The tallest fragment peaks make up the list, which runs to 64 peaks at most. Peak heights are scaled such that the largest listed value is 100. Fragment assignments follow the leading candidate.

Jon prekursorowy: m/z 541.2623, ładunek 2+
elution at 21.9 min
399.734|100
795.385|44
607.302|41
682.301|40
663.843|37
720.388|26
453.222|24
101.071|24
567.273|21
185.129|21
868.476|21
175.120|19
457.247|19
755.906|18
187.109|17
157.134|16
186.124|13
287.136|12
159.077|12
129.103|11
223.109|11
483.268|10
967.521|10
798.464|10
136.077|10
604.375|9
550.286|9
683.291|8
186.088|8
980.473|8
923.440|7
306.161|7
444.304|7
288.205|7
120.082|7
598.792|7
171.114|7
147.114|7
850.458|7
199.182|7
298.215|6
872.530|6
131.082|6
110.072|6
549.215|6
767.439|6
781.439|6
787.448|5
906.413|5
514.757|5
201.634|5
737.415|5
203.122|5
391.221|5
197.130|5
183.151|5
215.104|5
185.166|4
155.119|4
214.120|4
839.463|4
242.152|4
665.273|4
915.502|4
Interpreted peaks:
y1 175.120
y2 306.161
y4 567.273
y5 682.301
y6 795.385
y7 923.440
y8 980.473
b2 159.077
b3 287.136
y5-17 665.273
y7-17 906.413
a2 131.082
imm(Q) 101.071
imm(F) 120.082
Proposed peptides:
* TGQLDNFMR (prob. 99%)
Formula: C45H72N14O15S | Monoisotopic mass: 1080.5022 Da | Protein match: Large ribosomal subunit protein uL29 (rpmC, A0A8S0W6U4) | Residues: 34-42 | Neutral mass: 1080.510 Da | Order not fixed by the main ion series: N6-F7

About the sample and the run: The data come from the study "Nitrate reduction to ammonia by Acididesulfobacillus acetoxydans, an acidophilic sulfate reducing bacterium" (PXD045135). Source organism: Acididesulfobacillus acetoxydans. Conditions of this sample: strain: DSM 29876; material: cells; medium: anoxic basal medium with glycerol and yeast extract; time: mid-exponential phase; treatment: nitrate as electron acceptor (20 mM nitrate). Proteolysis: trypsin. MS/MS on Orbitrap Exploris 480, fragmentation by HCD.